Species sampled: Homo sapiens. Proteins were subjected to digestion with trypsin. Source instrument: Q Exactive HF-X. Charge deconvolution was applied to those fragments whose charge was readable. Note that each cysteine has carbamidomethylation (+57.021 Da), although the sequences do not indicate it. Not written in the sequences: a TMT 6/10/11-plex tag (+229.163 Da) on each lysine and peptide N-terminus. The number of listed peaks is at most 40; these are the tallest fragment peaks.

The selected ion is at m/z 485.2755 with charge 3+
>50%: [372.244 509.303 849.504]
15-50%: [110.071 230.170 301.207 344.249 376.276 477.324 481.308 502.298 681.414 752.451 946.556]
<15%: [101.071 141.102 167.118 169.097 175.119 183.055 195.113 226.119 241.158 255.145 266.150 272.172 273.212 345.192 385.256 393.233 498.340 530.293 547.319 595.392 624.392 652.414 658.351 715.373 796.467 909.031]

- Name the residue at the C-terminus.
  R, arginine.

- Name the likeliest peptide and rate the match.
  1) YHQGSGPILPR, probability 0.99

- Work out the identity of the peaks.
  481.308  y4-NH3+
110.071  imm. H
230.170  cleaved tag
502.298  a2+
530.293  b2+
241.158  y4-NH3++
393.233  b1+
595.392  y5+
796.467  y8+
385.256  y3+
272.172  y2+
255.145  y2-NH3+
101.071  imm. Q
658.351  b3+
652.414  y6+
715.373  b4+
175.119  y1+
498.340  y4+

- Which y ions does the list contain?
  y1, y2, y3, y4, y5, y6 and y8.

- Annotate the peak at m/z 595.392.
  m/z 595.392 represents y5+, namely the last 5 residues (PILPR), charge 1+.

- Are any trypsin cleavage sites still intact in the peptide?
  There are none.

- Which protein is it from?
  Kallikrein-10 (KLK10, O43240), residues 121 to 131.